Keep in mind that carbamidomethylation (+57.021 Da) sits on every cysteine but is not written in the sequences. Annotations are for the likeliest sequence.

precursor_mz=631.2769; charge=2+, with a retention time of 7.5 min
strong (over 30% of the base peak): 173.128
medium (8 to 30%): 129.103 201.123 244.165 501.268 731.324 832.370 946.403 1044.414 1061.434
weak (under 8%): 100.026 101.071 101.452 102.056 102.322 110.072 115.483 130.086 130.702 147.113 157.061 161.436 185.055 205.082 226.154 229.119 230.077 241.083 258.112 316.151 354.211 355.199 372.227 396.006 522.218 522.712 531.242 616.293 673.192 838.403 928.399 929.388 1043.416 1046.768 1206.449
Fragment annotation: 147.113: y1, 244.165: y2, 372.227: y3, 501.268: y4, 616.293: y5, 731.324: y6, 832.370: y7, 946.403: y8, 1061.434: y9, 201.123: b2, 316.151: b3, 531.242: b5, 129.103: y1-H2O, 130.086: y1-NH3, 226.154: y2-H2O, 355.199: y3-NH3, 928.399: y8-H2O, 929.388: y8-NH3, 1044.414: y9-NH3, 522.218: y9-H2O 2+, 522.712: y9-NH3 2+, 173.128: a2, 229.119: int LD, 230.077: int DN, 101.071: imm. Q, 102.056: imm. E
Peptide candidates: {"SLDNTDDEQPK": "90%"}
Mods: none | Formula: C50H80N14O24 | Error: -6.1 ppm | Intensity explained: 90% | Residues whose order the peaks leave open: S1-L2

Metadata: Origin (species): Homo sapiens. Recorded for this sample: method: Q Exactive, LC-MS/MS. Fragmented by HCD.